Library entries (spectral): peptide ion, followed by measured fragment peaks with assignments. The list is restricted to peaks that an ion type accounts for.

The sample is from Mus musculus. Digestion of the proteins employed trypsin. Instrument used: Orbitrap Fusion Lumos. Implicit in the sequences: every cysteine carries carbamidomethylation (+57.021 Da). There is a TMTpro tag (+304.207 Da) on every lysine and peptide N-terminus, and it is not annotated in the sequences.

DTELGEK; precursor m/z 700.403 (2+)
305.215 48 tag ion
420.243 73 b1
451.322 54 y1
521.296 20 b2
580.372 17 y2
622.342 26 a3
637.386 71 y3
650.333 100 b3
735.428 16 a4
750.475 39 y4
763.419 51 b4
820.438 35 b5
879.516 10 y5
921.494 13 a6
949.487 45 b6
980.560 30 y6
Confidence: probable

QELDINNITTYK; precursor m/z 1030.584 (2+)
136.077 12 imm Y
305.215 28 tag ion
405.281 13 a1
433.275 34 b1
451.320 41 y1
562.315 39 b2
614.386 28 y2
675.404 28 b3
715.431 19 y3
790.427 100 b4
816.478 36 y4
903.516 31 b5
1017.572 23 b6
1131.609 43 b7
Confidence: confident

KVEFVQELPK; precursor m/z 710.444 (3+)
120.081 13 imm F
305.216 27 tag ion
369.261 12 b1²⁺
451.321 39 y1
483.318 28 b3²⁺
548.375 100 y2
556.850 25 b4²⁺
606.384 11 b5²⁺
661.456 10 y3
670.411 20 b6²⁺
734.932 23 b7²⁺
Confidence: confident